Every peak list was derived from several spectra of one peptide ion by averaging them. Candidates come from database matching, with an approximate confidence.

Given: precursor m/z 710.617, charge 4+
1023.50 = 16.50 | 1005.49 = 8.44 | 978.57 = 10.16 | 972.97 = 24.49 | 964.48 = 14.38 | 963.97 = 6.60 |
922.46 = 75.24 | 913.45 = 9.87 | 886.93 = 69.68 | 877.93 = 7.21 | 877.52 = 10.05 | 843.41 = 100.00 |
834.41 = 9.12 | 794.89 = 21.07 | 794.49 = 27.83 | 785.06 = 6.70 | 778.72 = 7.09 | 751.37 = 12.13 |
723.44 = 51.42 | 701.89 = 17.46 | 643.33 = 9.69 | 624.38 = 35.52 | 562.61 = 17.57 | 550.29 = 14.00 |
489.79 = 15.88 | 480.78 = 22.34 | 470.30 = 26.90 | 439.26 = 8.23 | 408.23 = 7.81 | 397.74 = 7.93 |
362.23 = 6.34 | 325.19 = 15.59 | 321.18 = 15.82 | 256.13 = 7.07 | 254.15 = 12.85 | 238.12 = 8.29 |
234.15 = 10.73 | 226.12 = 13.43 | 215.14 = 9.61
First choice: KVEIPGVATTASPSSEVGRFFETQSSK, probability 99%
Modifications: none
Matched intensity: 88%
Taxon: Escherichia coli
Residues the ladder does not order: K1-I4, P5-G6, S15-E16, V17-E22, T23-Q24, S26-K27
Peaks accounted for: 234.15 [y2], 321.18 [y3], 550.29 [y5], 643.33 [y11++], 751.37 [y13++], 794.89 [y14++], 843.41 [y15++], 562.61 [y15+++], 886.93 [y16++], 922.46 [y17++], 972.97 [y18++], 1023.50 [y19++], 470.30 [b4], 624.38 [b6], 723.44 [b7], 362.23 [b7++], 794.49 [b8], 397.74 [b8++], 834.41 [y15-H2O++], 877.93 [y16-H2O++], 913.45 [y17-H2O++], 963.97 [y18-H2O++], 877.52 [b9-H2O], 439.26 [b9-H2O++], 978.57 [b10-H2O], 489.79 [b10-H2O++], 238.12 [internal-ASP-H2O], 254.15 [internal-PGV], 256.13 [internal-ASP], 325.19 [internal-PGVA], 964.48 [y18-H2O++ 13C]

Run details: The sample analysed here came from Escherichia coli. Fragmentation by HCD.